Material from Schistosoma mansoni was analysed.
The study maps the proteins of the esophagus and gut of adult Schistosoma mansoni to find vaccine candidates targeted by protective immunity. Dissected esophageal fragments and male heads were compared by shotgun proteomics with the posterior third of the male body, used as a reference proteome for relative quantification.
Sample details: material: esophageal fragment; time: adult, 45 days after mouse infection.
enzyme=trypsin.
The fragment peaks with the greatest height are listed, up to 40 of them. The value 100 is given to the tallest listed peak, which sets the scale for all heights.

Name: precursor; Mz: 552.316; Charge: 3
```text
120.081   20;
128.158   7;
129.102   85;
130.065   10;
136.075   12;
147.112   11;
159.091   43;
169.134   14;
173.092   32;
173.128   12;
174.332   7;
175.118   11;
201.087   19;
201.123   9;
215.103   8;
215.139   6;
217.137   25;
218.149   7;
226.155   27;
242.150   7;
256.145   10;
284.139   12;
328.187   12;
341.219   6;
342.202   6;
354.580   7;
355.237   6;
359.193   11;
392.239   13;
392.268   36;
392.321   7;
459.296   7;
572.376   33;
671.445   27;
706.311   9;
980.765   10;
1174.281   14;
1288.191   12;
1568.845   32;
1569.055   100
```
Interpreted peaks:
129.102 y(1)-H2O
147.112 y(1)
159.091 immonium W
201.123 y(2)-NH3
215.103 b(2)
218.149 y(2)
328.187 b(3)
341.219 int. VLQ
342.202 int. DLL
355.237 int. LQI
459.296 y(4)
572.376 y(5)
671.445 y(6)
Assignment: VDLLMEPWVLQIAK
ID confidence: 0.90
Mods: none
Chemical formula: C78H127N17O20S
Cleavages seen: 7 of 13
Protein match: Aldo-keto reductase, putative (G4LXS0)
Location: 220-233
Taxon: Schistosoma mansoni
Order not shown by the fragments: V1-D2, L4-W8, Q11-I12